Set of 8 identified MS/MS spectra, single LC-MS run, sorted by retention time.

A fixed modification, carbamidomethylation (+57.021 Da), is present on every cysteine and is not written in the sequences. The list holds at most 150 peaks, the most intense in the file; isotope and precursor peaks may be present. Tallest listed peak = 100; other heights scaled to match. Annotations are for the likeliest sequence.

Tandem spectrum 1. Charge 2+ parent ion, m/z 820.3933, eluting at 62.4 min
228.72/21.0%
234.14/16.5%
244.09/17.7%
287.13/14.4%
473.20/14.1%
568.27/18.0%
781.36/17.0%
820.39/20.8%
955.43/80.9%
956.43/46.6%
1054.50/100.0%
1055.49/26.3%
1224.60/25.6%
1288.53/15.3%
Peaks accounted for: [(234.14, "y2"), (781.36, "y8"), (955.43, "y10"), (1054.50, "y11"), (1224.60, "y13"), (244.09, "b3"), (473.20, "b6"), (568.27, "b7-H2O"), (820.39, "parent^2"), (287.13, "int(GATG)"), (956.43, "y10+i")]
Likeliest peptide: ADGATGIVSSSNSSTASK, probability 90%
Modifications: none
Matched intensity: 86%
Cleavages seen: 7 of 17

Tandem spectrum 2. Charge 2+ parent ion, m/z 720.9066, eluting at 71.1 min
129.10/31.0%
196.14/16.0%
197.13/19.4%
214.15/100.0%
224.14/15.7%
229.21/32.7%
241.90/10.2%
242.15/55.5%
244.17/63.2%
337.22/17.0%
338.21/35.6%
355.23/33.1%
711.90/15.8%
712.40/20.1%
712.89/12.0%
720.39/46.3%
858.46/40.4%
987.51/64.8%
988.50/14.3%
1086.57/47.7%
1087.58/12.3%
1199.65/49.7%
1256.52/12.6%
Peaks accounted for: [(244.17, "y2"), (858.46, "y8"), (987.51, "y9"), (1086.57, "y10"), (1199.65, "y11"), (242.15, "b2"), (355.23, "b3"), (129.10, "y1-H2O"), (224.14, "b2-H2O"), (337.22, "b3-H2O"), (338.21, "b3-NH3"), (214.15, "a2"), (711.90, "parent-H2O^2"), (712.40, "parent-NH3^2")]
Likeliest peptide: QILVEGDNVTKPK, probability 90%
Modifications: none
Matched intensity: 77%
Cleavages seen: 5 of 12

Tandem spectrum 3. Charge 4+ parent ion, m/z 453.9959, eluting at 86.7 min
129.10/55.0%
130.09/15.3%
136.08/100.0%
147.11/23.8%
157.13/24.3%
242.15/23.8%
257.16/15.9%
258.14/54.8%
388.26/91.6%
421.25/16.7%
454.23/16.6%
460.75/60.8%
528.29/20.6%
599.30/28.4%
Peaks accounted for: [(147.11, "y1"), (388.26, "y3"), (460.75, "b8^2"), (599.30, "b10^2"), (129.10, "y1-H2O"), (130.09, "y1-NH3"), (257.16, "y2-H2O"), (258.14, "y2-NH3"), (157.13, "a2"), (242.15, "int(LQ)"), (136.08, "imm(Y)")]
Likeliest peptide: ALAHREELYNEVLQK, probability 90%
Modifications: none
Matched intensity: 90%
Cleavages seen: 4 of 14

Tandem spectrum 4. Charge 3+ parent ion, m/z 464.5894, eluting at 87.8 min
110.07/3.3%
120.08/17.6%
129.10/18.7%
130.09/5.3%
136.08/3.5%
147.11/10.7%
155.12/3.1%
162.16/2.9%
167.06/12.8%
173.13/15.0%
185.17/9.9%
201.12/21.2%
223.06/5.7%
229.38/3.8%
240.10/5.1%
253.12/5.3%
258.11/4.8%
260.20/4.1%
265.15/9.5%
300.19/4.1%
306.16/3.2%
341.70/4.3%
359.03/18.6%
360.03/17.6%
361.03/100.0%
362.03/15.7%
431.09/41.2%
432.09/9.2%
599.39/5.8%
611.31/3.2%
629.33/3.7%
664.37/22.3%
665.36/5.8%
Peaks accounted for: [(147.11, "y1"), (260.20, "y2"), (664.37, "y5"), (629.33, "b6"), (129.10, "y1-H2O"), (130.09, "y1-NH3"), (611.31, "b6-H2O"), (306.16, "b6-H2O^2"), (120.08, "imm(F)"), (665.36, "y5+i")]
Likeliest peptide: KVAENSVEQFIK, probability 90%
Modifications: none
Matched intensity: 23%
Cleavages seen: 4 of 11

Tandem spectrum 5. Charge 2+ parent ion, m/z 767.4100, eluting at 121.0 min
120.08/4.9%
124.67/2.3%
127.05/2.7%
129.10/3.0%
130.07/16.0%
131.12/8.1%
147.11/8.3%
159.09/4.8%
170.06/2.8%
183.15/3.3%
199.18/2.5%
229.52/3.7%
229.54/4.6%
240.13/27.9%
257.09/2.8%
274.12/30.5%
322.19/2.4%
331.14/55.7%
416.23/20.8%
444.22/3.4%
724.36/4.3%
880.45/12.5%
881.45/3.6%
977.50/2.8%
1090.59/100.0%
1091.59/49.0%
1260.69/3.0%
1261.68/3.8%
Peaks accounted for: [(322.19, "y2"), (724.36, "y6"), (880.45, "y8"), (1090.59, "y10"), (1260.69, "y12"), (274.12, "b2"), (331.14, "b3"), (444.22, "b4"), (416.23, "a4"), (120.08, "imm(F)"), (881.45, "y8+i"), (1091.59, "y10+i"), (1261.68, "y12+i")]
Likeliest peptide: LCGIPIGVVSSEFR, probability 90%
Modifications: only the fixed ones
Matched intensity: 75%
Cleavages seen: 6 of 13

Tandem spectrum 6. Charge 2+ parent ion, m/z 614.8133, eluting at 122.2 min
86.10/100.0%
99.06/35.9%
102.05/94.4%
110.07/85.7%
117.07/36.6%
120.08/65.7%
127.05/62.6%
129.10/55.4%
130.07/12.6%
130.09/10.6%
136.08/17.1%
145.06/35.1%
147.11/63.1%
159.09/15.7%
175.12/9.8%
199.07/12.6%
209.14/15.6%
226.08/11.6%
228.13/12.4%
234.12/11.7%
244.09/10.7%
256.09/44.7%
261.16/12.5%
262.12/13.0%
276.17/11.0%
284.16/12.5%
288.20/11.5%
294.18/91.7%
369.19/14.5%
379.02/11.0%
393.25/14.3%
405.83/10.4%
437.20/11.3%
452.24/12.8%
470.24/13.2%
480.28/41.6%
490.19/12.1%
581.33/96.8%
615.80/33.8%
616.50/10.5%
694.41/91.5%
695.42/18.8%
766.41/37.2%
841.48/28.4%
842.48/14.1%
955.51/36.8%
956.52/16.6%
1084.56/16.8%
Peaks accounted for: [(147.11, "y1"), (294.18, "y2"), (393.25, "y3"), (480.28, "y4"), (581.33, "y5"), (694.41, "y6"), (841.48, "y7"), (955.51, "y8"), (1084.56, "y9"), (145.06, "b2"), (129.10, "y1-H2O"), (130.09, "y1-NH3"), (276.17, "y2-H2O"), (127.05, "b2-H2O"), (256.09, "b3-H2O"), (117.07, "a2"), (226.08, "int(EN-H2O)"), (234.12, "int(NF-CO)"), (244.09, "int(EN)"), (261.16, "int(FL)"), (262.12, "int(NF)"), (86.10, "imm(L/I)"), (102.05, "imm(E)"), (120.08, "imm(F)"), (695.42, "y6+i"), (842.48, "y7+i"), (956.52, "y8+i")]
Likeliest peptide: GSENFLTSVFK, probability 99%
Modifications: none
Matched intensity: 73%
Cleavages seen: 9 of 10

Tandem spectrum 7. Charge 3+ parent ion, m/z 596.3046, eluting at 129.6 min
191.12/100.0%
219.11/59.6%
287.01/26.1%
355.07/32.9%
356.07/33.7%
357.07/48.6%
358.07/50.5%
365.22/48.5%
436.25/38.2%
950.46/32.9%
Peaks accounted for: [(365.22, "y3"), (436.25, "y4"), (950.46, "y9"), (219.11, "b2"), (191.12, "a2")]
Likeliest peptide: AFITFGTVEDAQAAFAK, probability 90%
Modifications: none
Matched intensity: 59%
Cleavages seen: 4 of 16

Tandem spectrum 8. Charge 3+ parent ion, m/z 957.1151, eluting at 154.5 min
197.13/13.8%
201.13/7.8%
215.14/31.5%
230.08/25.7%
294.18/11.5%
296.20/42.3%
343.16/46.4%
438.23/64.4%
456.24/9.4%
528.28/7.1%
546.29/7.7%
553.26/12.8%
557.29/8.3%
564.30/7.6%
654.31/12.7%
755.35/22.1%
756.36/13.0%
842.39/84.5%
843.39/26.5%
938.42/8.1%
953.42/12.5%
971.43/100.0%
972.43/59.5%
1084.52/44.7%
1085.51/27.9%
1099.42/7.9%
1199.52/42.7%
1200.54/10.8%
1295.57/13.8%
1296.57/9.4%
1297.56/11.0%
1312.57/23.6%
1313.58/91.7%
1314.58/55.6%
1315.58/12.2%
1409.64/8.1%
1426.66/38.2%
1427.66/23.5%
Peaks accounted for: [(294.18, "y2"), (438.23, "y4"), (553.26, "y5"), (654.31, "y6"), (755.35, "y7"), (842.39, "y8"), (971.43, "y9"), (1084.52, "y10"), (1313.58, "y12"), (1426.66, "y13"), (215.14, "b2"), (564.30, "b5"), (953.42, "y9-H2O"), (1295.57, "y12-H2O"), (1409.64, "y13-NH3"), (197.13, "b2-H2O"), (296.20, "b3-H2O"), (546.29, "b5-H2O"), (1312.57, "b12-H2O"), (201.13, "int(TV)"), (230.08, "int(ND)"), (343.16, "int(LND)"), (456.24, "int(LLND)"), (756.36, "y7+i"), (843.39, "y8+i"), (972.43, "y9+i"), (1085.51, "y10+i"), (1296.57, "y12-H2O+i"), (1297.56, "y12-H2O+2i"), (1314.58, "y12+i"), (1315.58, "y12+2i"), (1427.66, "y13+i")]
Likeliest peptide: LTVSYDGNSYETLLNDIESTTDGSFK, probability 90%
Modifications: none
Matched intensity: 92%
Cleavages seen: 12 of 25

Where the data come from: The sample derives from Caenorhabditis elegans. Sample details: material: whole animals, neuronal proteins labelled by TurboID; genotype: pkc-1(nj3) loss of function; pan-neuronal TurboID; time: young adult; extract: streptavidin-enriched proteins, total peptides. Enzyme used for proteolysis: trypsin. MS instrument: Q Exactive HF | fragmentation: HCD.